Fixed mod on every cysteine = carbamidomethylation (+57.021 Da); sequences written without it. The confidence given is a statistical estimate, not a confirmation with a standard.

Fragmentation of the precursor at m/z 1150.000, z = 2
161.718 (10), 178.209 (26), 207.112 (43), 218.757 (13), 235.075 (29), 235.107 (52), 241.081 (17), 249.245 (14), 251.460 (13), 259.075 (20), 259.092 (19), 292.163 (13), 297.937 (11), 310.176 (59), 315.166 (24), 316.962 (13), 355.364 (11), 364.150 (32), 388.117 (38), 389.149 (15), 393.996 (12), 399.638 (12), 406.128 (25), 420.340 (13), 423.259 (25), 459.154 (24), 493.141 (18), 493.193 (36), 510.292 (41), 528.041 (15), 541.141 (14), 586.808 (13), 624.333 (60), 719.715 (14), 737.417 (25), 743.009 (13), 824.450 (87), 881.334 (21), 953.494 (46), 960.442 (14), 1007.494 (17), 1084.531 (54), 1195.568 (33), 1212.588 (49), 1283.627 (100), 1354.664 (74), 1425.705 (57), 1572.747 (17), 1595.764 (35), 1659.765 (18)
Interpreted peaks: 207.112 [a2] | 235.075 [int. M(ox)S] | 235.107 [b2] | 241.081 [int. EE-18] | 259.092 [int. EE] | 292.163 [y2-18] | 310.176 [y2] | 315.166 [int. SLN] | 364.150 [b3] | 388.117 [int. EEM(ox)-18] | 389.149 [int. QME] | 406.128 [int. EEM(ox)] | 423.259 [y3] | 493.193 [b4] | 510.292 [y4] | 624.333 [y5] | 737.417 [y6] | 824.450 [y7] | 881.334 [b8-64] | 953.494 [y8] | 1084.531 [y9] | 1195.568 [y10-17] | 1212.588 [y10] | 1283.627 [y11] | 1354.664 [y12] | 1425.705 [y13] | 1572.747 [y14] | 1595.764 [y15-64] | 1659.765 [y15]
Interpretation: YAEEM(ox)SM(ox)AAAQMESLNSLYK
Conf.: 99%
Mods: oxidation on M5 and oxidation on M7 | Intensity explained: 79% | Bond coverage: 17 of 19 | Precursor neutral mass: 2297.985 Da | Order not shown by the fragments: Y1-A2, Y19-K20

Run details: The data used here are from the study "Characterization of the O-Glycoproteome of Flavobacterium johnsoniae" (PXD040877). The sample was obtained from Flavobacterium johnsoniae UW101. Sample conditions: strain: UW101; extract: SDS-PAGE gel bands, trypsin digest. Proteolysis was carried out with trypsin. Data were collected on Orbitrap Fusion Lumos.